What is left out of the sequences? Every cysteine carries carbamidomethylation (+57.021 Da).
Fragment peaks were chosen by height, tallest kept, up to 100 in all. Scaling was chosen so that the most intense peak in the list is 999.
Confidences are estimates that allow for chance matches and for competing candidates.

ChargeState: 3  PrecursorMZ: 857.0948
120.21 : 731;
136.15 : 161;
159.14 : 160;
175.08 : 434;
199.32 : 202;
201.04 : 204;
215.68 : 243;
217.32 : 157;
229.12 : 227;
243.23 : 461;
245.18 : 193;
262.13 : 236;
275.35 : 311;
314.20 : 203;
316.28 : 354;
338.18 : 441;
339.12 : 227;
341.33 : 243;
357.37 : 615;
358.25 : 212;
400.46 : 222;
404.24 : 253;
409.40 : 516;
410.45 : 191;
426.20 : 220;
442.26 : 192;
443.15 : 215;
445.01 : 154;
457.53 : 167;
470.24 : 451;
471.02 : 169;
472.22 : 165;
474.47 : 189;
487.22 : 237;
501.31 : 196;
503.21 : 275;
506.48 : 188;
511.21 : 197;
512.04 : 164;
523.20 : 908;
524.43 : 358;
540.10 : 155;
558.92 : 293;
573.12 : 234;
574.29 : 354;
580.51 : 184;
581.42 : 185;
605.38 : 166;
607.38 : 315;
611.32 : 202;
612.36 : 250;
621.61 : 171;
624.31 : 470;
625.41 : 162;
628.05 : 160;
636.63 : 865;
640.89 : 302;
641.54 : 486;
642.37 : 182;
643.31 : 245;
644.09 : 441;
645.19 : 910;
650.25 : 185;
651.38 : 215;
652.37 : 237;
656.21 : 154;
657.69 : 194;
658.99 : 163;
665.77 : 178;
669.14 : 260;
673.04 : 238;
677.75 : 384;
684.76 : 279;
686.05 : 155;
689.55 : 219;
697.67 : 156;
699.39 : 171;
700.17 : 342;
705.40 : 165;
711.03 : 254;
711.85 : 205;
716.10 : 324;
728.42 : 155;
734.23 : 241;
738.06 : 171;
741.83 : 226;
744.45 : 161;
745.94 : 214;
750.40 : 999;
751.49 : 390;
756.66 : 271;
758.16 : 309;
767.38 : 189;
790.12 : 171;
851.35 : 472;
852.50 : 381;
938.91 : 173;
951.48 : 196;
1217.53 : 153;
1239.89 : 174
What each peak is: 175.08 y1, 338.18 y2, 409.40 y3, 523.20 y4, 636.63 y5, 750.40 y6, 677.75 y11++, 243.23 b2, 357.37 b3, 470.24 b4, 641.54 b5, 728.42 b6, 665.77 b11++, 745.94 b12++, 120.21 imm. F, 136.15 imm. Y, 358.25 b3 M+1, 410.45 y3 M+1, 642.37 b5 M+1, 751.49 y6 M+1
Putative IDs:
* LENLK[Carbamyl]SLDLFNCEVTNLNAYR	90%
Modified residues: carbamylation on K5
Calculated monoisotopic mass: 2568.2642 Da
Explained intensity: 32%
Bond coverage: 14 of 20
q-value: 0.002
Protein: Acidic leucine-rich nuclear phosphoprotein 32 family member A (Anp32a, O35381)
Position in protein: 112-132
Species: Mus musculus
Neutral mass: 2568.263 Da

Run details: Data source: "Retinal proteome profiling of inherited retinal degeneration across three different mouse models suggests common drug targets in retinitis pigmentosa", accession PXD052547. Sample from Mus musculus. Conditions of this sample: material: retina; genotype: RhoP23H/WT heterozygous; health: retinitis pigmentosa model (autosomal dominant). The proteins underwent trypsin digestion. The instrument in this experiment was Orbitrap Fusion Lumos; ions were fragmented by HCD. Fragment masses are of low resolution, good to about 0.5 m/z.